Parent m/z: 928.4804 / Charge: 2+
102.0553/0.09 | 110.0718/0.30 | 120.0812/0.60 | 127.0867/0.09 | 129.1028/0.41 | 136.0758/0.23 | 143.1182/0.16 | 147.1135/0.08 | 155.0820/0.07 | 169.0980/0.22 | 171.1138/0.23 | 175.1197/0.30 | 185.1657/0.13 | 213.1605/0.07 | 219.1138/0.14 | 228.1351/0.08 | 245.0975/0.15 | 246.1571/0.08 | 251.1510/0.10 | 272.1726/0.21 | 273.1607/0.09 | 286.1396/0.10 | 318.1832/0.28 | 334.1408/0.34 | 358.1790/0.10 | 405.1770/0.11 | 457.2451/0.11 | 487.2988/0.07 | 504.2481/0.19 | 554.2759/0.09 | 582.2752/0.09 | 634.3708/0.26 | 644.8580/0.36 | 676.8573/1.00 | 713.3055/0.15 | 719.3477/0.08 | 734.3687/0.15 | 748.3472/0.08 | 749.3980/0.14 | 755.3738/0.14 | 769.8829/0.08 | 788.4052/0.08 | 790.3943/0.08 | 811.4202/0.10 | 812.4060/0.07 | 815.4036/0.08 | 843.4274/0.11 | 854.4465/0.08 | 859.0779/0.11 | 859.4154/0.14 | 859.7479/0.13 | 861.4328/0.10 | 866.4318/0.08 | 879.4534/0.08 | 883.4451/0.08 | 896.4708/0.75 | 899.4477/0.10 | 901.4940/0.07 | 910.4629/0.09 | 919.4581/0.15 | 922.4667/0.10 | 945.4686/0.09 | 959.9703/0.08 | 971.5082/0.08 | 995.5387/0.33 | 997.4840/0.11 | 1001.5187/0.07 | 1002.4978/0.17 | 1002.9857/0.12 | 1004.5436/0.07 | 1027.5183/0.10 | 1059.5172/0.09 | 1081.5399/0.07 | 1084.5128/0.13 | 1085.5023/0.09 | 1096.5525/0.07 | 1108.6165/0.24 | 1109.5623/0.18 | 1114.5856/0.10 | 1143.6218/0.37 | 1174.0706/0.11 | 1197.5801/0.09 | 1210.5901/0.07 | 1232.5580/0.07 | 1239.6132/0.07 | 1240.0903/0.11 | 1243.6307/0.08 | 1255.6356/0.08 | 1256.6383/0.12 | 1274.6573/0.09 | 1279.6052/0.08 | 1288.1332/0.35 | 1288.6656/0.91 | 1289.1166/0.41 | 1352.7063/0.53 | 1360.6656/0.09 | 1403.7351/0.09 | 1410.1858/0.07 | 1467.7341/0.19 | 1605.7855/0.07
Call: VAFADPM[Oxidation]LVFDFSKPR [near certain, 99%]
Precursor error: +6.7 ppm; Source protein: Methyl-coenzyme M reductase subunit alpha (mcrA, Q6LWZ5); Taxon: Methanococcus maripaludis; Precursor neutral mass: 1854.946 Da; Residues the ladder does not order: V1-A2, P6-M7, S13-K14
Ion assignments: 120.0812 is imm F; 143.1182 is a2; 171.1138 is b2; 175.1197 is y1; 272.1726 is y2; 318.1832 is b3; 334.1408 is internal-FAD; 358.1790 is internal-PM[Oxidation]L; 405.1770 is internal-AFAD; 487.2988 is y4; 504.2481 is b5; 634.3708 is y5; 644.8580 is y11-CH4SO++; 676.8573 is y11++; 719.3477 is internal-PM[Oxidation]LVFD; 734.3687 is y12++; 748.3472 is b7; 749.3980 is y6; 769.8829 is y13++; 843.4274 is y14++; 861.4328 is b8; 879.4534 is y7-NH3; 896.4708 is y7; 995.5387 is y8; 1108.6165 is y9; 1352.7063 is y11; 1403.7351 is y12-CH4SO; 1467.7341 is y12

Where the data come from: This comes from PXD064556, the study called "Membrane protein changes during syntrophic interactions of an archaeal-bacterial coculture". Organisms in this study: Nitratidesulfovibrio vulgaris str. Hildenborough and Methanococcus maripaludis S2. The sample: material: whole cells; medium: CCMA medium, anaerobic, 37 °C; time: stationary phase. Proteins were digested with trypsin. Spectra were recorded on Orbitrap Exploris 480 using HCD fragmentation.